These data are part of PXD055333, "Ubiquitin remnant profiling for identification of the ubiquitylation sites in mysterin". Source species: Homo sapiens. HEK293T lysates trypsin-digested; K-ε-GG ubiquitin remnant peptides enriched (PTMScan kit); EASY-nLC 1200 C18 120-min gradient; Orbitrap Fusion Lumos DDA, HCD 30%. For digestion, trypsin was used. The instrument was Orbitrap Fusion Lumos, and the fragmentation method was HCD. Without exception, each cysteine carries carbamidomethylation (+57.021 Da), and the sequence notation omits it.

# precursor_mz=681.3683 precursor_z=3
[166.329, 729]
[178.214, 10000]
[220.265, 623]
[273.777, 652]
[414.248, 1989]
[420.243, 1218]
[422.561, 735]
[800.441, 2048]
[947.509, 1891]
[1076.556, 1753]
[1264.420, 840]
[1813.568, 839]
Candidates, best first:
#1 GRPSGK[GG]GIVEFSGK[GG]PAAR (35%)
#2 other (65%)
Measured neutral mass: 2041.083 Da
Annotated peaks:
[166.329, 729] "unassigned"
[178.214, 10000] "unassigned"
[220.265, 623] "unassigned"
[273.777, 652] "unassigned"
[414.248, 1989] "y4"
[420.243, 1218] "unassigned"
[422.561, 735] "unassigned"
[800.441, 2048] "y7"
[947.509, 1891] "y8"
[1076.556, 1753] "y9"
[1264.420, 840] "unassigned"
[1813.568, 839] "unassigned"